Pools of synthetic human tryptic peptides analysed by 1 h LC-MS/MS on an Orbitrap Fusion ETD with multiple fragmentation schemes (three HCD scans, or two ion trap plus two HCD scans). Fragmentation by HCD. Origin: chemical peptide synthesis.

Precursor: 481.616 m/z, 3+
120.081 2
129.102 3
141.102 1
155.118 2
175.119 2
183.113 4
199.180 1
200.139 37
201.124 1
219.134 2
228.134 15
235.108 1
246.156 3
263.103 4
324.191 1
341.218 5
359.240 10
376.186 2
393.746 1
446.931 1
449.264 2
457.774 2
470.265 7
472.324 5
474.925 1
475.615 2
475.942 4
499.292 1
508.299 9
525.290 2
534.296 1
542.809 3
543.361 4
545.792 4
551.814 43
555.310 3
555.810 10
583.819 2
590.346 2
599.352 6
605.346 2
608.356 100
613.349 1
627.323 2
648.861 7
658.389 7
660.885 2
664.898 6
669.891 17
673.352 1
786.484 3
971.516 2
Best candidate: NLLSTQKDAILAR
Match probability: 99%
Alternatives: n/a
Elemental formula: C62H111N19O20 | Calculated mass: 1441.8253 Da | Matched intensity: 78% | Residues the ladder does not order: none
Ions assigned: 175.119 = y1, 183.113 = int. LS-H2O, 200.139 = a2, 201.124 = int. LS, 228.134 = b2, 246.156 = y2, 324.191 = b3-NH3, 341.218 = b3, 359.240 = y3, 393.746 = y7 2+, 449.264 = y8-NH3 2+, 457.774 = y8 2+, 472.324 = y4, 475.615 = parent-H2O 3+, 475.942 = parent-NH3 3+, 499.292 = y9-H2O 2+, 508.299 = y9 2+, 542.809 = b10 2+, 543.361 = y5, 551.814 = y10 2+, 590.346 = b11-H2O 2+, 599.352 = b11 2+, 608.356 = y11 2+, 658.389 = y6, 664.898 = y12 2+, 786.484 = y7, 971.516 = b9